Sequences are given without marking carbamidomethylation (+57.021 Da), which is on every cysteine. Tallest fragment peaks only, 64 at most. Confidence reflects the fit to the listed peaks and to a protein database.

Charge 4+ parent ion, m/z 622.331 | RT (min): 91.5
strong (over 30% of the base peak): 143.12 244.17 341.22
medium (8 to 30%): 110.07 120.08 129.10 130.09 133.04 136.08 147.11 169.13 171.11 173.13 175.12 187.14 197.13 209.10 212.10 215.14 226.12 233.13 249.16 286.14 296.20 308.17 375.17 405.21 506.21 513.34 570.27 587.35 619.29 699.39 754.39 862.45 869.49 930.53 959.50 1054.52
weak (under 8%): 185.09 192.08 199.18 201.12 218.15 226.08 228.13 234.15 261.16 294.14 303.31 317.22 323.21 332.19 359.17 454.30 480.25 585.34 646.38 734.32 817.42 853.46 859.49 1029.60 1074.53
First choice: AHVFDLAVNKYEAICNQPVVAK (90%)
Modifications: only the fixed ones
Chemical formula: C112H176N30O32S
Cleavages seen: 9 of 21
Protein's organism: Mus musculus
Order taken from the database: A1-H2, F4-D5, L6-A7, N9-Q17, P18-V19
Annotation: 147.11 y1 +K, 218.15 y2 +A, 317.22 y3 +V, 513.34 y5 +PV, 817.42 y14++, 209.10 b2 +AH, 308.17 b3 +V, 570.27 b5 +FD, 754.39 b7 +LA, 853.46 b8 +V, 129.10 y1-H2O, 130.09 y1-NH3, 201.12 y2-NH3, 296.20 internal-PVV, 110.07 Imm-H, 120.08 Imm-F, 133.04 Imm-C(cam), 136.08 Imm-Y
Looks chimeric with: GLDPYNMLPPK/2 at m/z 622.82, with 171.11 b2, 244.17 y2, 286.14 b3, 341.22 y3, 454.30 y4, 585.34 y5, 699.39 y6, 862.45 y7, 959.50 y8, 1074.53 y9

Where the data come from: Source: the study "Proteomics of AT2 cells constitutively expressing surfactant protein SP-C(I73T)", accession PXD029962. Sampled organism(s): Mus musculus. Conditions of this sample: strain: C57BL/6J; material: isolated lung alveolar type 2 cells; genotype: wild type (WT/CreERT). Enzyme used for proteolysis: trypsin. Acquisition: HCD on Q Exactive HF.